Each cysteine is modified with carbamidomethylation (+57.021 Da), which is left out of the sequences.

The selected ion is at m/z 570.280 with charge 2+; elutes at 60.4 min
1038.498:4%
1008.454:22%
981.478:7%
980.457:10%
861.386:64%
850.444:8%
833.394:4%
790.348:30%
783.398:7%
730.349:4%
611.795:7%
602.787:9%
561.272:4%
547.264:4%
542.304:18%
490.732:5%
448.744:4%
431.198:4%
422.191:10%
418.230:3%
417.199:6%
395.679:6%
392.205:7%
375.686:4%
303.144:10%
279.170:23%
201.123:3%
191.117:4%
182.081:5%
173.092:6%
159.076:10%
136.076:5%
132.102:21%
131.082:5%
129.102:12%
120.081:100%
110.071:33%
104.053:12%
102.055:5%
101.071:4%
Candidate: TGMTRQDAFL [0.99]
Theoretical neutral mass: 1138.5441 Da
Intensity explained: 69%
Bonds covered: 7 of 9
From protein: Leucine--tRNA ligase, mitochondrial (LARS2, Q15031)
Precursor neutral mass: 1138.545 Da
Peaks accounted for: 101.071 -> immonium Q, 104.053 -> immonium M, 120.081 -> immonium F, 131.082 -> a2, 132.102 -> y1, 159.076 -> b2, 279.170 -> y2, 395.679 -> b7++, 422.191 -> b8-H2O++, 431.198 -> b8++, 547.264 -> b5, 561.272 -> prec-H2O++, 790.348 -> b7, 833.394 -> a8, 850.444 -> y7, 861.386 -> b8, 980.457 -> a9, 981.478 -> y8, 1008.454 -> b9, 1038.498 -> y9

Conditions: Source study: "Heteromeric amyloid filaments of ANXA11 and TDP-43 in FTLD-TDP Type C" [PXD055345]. The material is from Homo sapiens. The sample: material: prefrontal cortex, sarkosyl-insoluble filament extract; clinical group: FTLD-TDP type C; extract: sarkosyl-insoluble, chymotrypsin digest; fraction: 2. The proteins had been digested by chymotrypsin. Mass spectrometer Q Exactive Plus, fragmentation HCD.